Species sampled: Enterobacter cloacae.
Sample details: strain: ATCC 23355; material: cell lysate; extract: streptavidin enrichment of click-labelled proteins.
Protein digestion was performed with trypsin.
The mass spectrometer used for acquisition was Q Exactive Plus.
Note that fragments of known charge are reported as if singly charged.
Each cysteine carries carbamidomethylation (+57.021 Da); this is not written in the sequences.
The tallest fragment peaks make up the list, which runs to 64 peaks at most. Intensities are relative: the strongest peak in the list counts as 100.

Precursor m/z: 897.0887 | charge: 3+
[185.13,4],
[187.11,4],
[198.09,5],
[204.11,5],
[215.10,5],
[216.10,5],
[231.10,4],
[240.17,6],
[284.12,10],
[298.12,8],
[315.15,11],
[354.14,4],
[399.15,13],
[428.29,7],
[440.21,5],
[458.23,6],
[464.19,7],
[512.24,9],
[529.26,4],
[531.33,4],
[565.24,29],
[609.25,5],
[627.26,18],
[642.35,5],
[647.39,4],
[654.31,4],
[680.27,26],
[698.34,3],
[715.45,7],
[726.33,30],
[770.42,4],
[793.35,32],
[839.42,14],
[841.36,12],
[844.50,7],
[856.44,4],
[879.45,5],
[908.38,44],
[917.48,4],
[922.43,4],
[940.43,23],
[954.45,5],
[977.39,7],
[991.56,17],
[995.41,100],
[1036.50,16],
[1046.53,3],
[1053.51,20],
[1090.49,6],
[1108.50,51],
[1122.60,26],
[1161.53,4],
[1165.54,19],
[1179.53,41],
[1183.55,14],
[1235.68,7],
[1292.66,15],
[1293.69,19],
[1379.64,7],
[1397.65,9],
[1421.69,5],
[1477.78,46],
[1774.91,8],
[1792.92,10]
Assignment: VDPADDIDVINTELALSDLDTCER (99%)
Modifications: only the fixed ones; Molecular formula: C111H181N29O46S; Calculated monoisotopic mass: 2688.2436 Da; Precursor mass error: +0.2 ppm; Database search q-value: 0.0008; Protein: Ribosome-binding ATPase YchF (ychF, A0A0P8L6A6); Residues: 119-142; Taxon: Enterobacter cloacae; Neutral mass: 2688.244 Da; Stretches of unproven order: V1-D2, P3-I7, N11-E13, C22-R24
Peak labels:
[185.13,4] = internal LA,
[187.11,4] = a2,
[198.09,5] = internal NT-H2O,
[204.11,5] = ?,
[215.10,5] = b2,
[216.10,5] = internal NT,
[231.10,4] = internal TE,
[240.17,6] = ?,
[284.12,10] = internal DPA,
[298.12,8] = ?,
[315.15,11] = ?,
[354.14,4] = ?,
[399.15,13] = internal DPAD,
[428.29,7] = ?,
[440.21,5] = ?,
[458.23,6] = internal INTE,
[464.19,7] = y3,
[512.24,9] = internal PADDI,
[529.26,4] = ?,
[531.33,4] = ?,
[565.24,29] = y4,
[609.25,5] = ?,
[627.26,18] = internal PADDID,
[642.35,5] = ?,
[647.39,4] = ?,
[654.31,4] = ?,
[680.27,26] = y5,
[698.34,3] = a7,
[715.45,7] = ?,
[726.33,30] = b7,
[770.42,4] = ?,
[793.35,32] = y6,
[839.42,14] = ?,
[841.36,12] = b8,
[844.50,7] = ?,
[856.44,4] = ?,
[879.45,5] = ?,
[908.38,44] = y7,
[917.48,4] = ?,
[922.43,4] = ?,
[940.43,23] = b9,
[954.45,5] = ?,
[977.39,7] = y8-H2O,
[991.56,17] = ?,
[995.41,100] = y8,
[1036.50,16] = ?,
[1046.53,3] = ?,
[1053.51,20] = b10,
[1090.49,6] = y9-H2O,
[1108.50,51] = y9,
[1122.60,26] = ?,
[1161.53,4] = y10-H2O,
[1165.54,19] = ?,
[1179.53,41] = y10,
[1183.55,14] = ?,
[1235.68,7] = ?,
[1292.66,15] = ?,
[1293.69,19] = ?,
[1379.64,7] = b13-H2O,
[1397.65,9] = b13,
[1421.69,5] = ?,
[1477.78,46] = ?,
[1774.91,8] = ?,
[1792.92,10] = ?